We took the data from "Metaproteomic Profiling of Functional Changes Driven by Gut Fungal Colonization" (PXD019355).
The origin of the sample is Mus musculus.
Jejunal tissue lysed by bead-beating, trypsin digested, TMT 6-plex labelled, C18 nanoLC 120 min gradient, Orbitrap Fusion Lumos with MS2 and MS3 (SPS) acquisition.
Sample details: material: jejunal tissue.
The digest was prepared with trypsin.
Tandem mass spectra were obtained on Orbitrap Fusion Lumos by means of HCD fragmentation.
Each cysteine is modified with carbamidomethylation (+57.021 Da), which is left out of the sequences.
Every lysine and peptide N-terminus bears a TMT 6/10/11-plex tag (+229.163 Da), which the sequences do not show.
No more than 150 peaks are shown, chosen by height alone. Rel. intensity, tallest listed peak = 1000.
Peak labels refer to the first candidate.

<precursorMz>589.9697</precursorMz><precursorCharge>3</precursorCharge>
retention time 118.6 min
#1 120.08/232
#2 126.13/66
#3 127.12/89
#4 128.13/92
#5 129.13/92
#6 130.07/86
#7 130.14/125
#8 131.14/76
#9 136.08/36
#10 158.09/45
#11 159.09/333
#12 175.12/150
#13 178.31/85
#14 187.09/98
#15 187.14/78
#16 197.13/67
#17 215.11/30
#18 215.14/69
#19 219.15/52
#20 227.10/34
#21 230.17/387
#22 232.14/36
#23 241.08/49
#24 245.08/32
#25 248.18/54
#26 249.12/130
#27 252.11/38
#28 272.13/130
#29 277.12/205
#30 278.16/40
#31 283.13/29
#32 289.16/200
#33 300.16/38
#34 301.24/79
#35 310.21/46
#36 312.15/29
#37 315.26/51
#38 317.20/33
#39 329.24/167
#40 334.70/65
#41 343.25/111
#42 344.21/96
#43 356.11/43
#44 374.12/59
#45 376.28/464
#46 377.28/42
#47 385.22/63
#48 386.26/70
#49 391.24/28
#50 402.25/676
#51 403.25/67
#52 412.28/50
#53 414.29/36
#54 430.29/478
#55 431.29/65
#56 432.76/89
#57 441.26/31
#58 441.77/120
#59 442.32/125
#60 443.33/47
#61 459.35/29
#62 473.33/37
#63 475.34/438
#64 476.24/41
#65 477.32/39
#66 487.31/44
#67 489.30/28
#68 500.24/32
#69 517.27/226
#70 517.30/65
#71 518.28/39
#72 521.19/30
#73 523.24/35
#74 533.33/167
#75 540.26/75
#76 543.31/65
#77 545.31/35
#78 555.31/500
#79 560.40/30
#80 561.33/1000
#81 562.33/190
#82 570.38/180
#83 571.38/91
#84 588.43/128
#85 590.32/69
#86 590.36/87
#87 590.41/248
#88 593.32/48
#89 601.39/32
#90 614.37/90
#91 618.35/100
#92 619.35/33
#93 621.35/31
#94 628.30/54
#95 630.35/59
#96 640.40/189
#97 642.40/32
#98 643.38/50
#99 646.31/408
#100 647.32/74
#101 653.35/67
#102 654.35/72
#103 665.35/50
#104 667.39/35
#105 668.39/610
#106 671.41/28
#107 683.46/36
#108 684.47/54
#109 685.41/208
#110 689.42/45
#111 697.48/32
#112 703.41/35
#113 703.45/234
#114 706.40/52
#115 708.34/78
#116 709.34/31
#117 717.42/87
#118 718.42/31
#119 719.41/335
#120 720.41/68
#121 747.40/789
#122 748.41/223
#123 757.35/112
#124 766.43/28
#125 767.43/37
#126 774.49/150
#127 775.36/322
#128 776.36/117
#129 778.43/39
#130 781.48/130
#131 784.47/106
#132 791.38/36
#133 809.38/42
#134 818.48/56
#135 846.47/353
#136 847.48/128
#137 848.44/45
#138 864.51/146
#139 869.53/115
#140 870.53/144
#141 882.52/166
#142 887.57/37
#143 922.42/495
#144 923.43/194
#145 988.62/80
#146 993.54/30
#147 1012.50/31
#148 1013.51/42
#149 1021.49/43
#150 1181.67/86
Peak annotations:
F immonium: 120.08
reporter ion: 126.13
reporter ion: 127.12
reporter ion: 128.13
reporter ion: 129.13
reporter ion: 130.14
reporter ion: 131.14
y_1-NH3: 158.09
W immonium: 159.09
y_1: 175.12
y_2-NH3: 215.11
cleaved tag: 230.17
y_2: 232.14
ED internal: 245.08
FE-CO internal: 249.12
y_3-NH3: 272.13
FE internal: 277.12
y_3: 289.16
a_1: 301.24
b_1: 329.24
EED-H2O internal: 356.11
EED internal: 374.12
y_4-NH3: 385.22
y_4: 402.25
y_4+i: 403.25
b_2-H2O: 412.28
b_2: 430.29
b_2+i: 431.29
y_5-NH3: 500.24
y_5: 517.27
y_5+i: 518.28
FEED internal: 521.19
a_3: 533.33
b_3-H2O: 543.31
b_3: 561.33
b_3+i: 562.33
y_6-H2O: 628.30
y_6: 646.31
y_6+i: 647.32
a_4: 719.41
a_4+i: 720.41
b_4: 747.40
b_4+i: 748.41
y_7-H2O: 757.35
y_7: 775.36
y_7+i: 776.36
a_5: 818.48
b_5: 846.47
b_5+i: 847.48
y_8: 922.42
y_8+i: 923.43
b_6: 993.54
y_9: 1021.49
Interpretation: VTMWVFEEDIGGR (confidence 99%)
Modifications: only the fixed ones
Share of listed intensity explained: 54%
Organism: Mus musculus
Precursor neutral mass: 1766.887 Da
Residues whose order the peaks leave open: none
Looks chimeric with: GGPNIITLADIVK/3 at m/z 590.37, with b_2 344.21, y_1 376.28, b_3 441.26, y_2 475.34, b_4 555.31, y_3 588.43, b_5 668.39, y_4 703.45, y_5 774.49, b_6 781.48, b_7 882.52, y_6 887.57, y_7 988.62, b_10 1181.67